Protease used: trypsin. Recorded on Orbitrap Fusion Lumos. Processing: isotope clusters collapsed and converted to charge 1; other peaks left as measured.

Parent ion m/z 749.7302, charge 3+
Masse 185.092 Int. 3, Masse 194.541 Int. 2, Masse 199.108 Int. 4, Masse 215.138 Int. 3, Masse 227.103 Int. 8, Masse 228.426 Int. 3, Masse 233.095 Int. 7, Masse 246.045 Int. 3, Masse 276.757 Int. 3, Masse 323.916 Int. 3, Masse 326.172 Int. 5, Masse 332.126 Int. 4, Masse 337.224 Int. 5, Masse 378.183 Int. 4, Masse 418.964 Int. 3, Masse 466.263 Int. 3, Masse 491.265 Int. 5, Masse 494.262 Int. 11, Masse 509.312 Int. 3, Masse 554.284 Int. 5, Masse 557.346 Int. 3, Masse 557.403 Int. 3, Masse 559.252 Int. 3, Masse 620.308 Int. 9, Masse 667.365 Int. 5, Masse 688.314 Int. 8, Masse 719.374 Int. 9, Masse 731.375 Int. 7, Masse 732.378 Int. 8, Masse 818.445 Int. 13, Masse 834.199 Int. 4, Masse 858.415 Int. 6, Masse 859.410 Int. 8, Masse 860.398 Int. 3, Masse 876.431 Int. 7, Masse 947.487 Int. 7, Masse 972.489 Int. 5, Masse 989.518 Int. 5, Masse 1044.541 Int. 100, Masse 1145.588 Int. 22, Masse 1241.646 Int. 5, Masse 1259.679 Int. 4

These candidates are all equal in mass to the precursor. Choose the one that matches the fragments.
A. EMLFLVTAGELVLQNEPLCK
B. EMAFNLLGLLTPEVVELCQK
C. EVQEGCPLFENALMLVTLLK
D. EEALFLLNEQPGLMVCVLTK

B, namely EMAFNLLGLLTPEVVELCQK. How many b and y ions match? 0 for A, 11 for B, 0 for C and 0 for D.

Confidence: very high, 99%
Fragment annotation:
mz,ion
378.183,y(3)+ +CQK
491.265,y(4)+ +L
620.308,y(5)+ +E
719.374,y(6)+ +V
818.445,y(7)+ +V
947.487,y(8)+ +E
1044.541,y(9)+ +P
1145.588,y(10)+ +T
332.126,b(3)+ +EMA
876.431,b(8)+
989.518,b(9)+ +L
1241.646,y(11)-NH3+
688.314,b(6)-H2O+
858.415,b(8)-H2O+
859.410,b(8)-NH3+
972.489,b(9)-NH3+
233.095,a(2)+
199.108,int(TP)
215.138,int(LT)
227.103,int(PE)
326.172,int(PEV)
554.284,int(PEVVE)
667.365,int(PEVVEL)